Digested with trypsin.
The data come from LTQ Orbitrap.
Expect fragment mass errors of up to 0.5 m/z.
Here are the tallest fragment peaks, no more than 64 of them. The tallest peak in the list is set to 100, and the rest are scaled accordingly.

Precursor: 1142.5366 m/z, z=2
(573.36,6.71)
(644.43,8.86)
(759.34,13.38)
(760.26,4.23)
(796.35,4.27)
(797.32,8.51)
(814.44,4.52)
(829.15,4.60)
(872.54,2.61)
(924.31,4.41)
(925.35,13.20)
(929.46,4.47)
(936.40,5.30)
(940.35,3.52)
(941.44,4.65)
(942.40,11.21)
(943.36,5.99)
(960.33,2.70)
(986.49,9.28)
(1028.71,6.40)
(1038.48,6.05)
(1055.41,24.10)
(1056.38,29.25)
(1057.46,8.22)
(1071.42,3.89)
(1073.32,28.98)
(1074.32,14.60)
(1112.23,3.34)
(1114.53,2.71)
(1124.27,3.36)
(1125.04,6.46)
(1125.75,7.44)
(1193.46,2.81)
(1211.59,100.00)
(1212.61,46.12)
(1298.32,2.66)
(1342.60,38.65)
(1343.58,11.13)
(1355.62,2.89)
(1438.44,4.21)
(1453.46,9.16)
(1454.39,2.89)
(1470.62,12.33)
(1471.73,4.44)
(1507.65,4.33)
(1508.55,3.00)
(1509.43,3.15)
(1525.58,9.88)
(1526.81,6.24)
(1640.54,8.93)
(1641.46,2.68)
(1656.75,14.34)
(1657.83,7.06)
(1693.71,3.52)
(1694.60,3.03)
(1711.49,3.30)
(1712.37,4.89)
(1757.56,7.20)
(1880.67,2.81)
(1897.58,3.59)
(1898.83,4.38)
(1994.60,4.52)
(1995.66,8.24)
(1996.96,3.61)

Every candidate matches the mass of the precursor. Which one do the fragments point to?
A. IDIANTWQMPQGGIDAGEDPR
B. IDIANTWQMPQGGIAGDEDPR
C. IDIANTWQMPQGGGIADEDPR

The answer is A, IDIANTWQMPQGGIDAGEDPR. b and y ions matched to peaks: 24 for A, 20 for B and 18 for C.

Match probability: 0.99
Ions assigned:
573.36 y5
644.43 y6
759.34 y7
760.26 y7 13C
796.35 b7-H2O
797.32 b7-NH3
814.44 b7
829.15 y15^2
872.54 y8
924.31 b8-H2O
925.35 b8-NH3
929.46 y9
936.40 y17^2
942.40 b8
943.36 b8 13C
986.49 y10
1028.71 y19^2
1055.41 b9-H2O
1056.38 b9-NH3
1057.46 b9-NH3 13C
1073.32 b9
1074.32 b9 13C
1114.53 y11
1193.46 y12-H2O
1211.59 y12
1212.61 y12 13C
1342.60 y13
1343.58 y13 13C
1355.62 b12
1470.62 y14
1471.73 y14 13C
1507.65 b14-H2O
1508.55 b14-H2O 13C
1525.58 b14
1640.54 b15
1641.46 b15 13C
1656.75 y15
1657.83 y15 13C
1693.71 b16-H2O
1694.60 b16-H2O 13C